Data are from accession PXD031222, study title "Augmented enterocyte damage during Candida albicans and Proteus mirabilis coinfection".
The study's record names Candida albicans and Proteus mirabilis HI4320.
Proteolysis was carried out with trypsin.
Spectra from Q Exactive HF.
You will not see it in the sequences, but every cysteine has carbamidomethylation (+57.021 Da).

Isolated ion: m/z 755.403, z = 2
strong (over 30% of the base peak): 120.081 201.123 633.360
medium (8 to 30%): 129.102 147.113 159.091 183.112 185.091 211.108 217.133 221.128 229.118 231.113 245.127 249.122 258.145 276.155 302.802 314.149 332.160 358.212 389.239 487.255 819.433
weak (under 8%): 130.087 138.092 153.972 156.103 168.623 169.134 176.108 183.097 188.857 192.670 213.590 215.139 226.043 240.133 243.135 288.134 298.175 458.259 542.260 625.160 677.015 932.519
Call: EVFTTLWPFLEK
Posterior probability: 99%
Modified residues: none; Formula: C75H108N14O19; Monoisotopic mass: 1508.7915 Da; Share of listed intensity explained: 72%; Cleavages seen: 7 of 11; Order not fixed by the main ion series: E1-V2, F3-T5, P8-F9
Peak assignments:
147.113  y1
276.155  y2
389.239  y3
633.360  y5
819.433  y6
932.519  y7
229.118  b2
129.102  y1-H2O
130.087  y1-NH3
258.145  y2-H2O
211.108  b2-H2O
201.123  a2
215.139  internal-TL
217.133  internal-PF-CO
221.128  internal-FT-CO
231.113  internal-FT-H2O
243.135  internal-LE
245.127  internal-PF
249.122  internal-FT
358.212  internal-PFL
487.255  internal-PFLE
120.081  imm F
159.091  imm W